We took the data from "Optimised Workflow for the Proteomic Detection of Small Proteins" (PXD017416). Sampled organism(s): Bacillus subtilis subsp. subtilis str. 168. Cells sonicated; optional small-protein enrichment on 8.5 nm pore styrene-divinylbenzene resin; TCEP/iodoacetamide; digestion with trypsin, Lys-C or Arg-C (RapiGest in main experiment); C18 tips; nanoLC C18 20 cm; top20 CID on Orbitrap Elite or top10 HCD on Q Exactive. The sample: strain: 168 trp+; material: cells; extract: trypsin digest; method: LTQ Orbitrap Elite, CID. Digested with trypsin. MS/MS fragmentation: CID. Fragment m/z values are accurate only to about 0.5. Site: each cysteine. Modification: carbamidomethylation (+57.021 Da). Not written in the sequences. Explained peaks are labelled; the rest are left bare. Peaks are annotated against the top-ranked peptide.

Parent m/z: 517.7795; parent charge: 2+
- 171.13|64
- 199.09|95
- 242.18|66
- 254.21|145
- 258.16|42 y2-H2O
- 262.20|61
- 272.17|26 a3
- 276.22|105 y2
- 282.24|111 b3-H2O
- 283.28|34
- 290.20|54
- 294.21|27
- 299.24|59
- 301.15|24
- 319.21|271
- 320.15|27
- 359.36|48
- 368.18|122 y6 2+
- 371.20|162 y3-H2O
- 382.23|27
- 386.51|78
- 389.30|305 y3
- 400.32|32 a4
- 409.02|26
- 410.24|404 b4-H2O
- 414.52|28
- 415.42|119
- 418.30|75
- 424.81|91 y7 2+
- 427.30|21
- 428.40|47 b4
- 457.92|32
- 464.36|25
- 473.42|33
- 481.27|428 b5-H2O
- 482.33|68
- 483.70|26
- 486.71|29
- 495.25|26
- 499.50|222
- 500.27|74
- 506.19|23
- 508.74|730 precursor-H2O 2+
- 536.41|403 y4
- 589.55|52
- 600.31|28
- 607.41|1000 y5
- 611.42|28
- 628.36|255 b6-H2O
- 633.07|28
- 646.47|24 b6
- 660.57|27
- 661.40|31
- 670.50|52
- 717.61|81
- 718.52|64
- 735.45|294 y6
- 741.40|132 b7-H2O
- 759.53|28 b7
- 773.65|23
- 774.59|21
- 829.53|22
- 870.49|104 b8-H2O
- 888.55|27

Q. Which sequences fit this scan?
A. EGIQAFLEK (0.99)

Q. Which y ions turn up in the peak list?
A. y2, y3, y4, y5, y6 and y7.

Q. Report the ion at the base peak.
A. For m/z 607.41, the assignment is y5: the last 5 residues (AFLEK), charge 1+.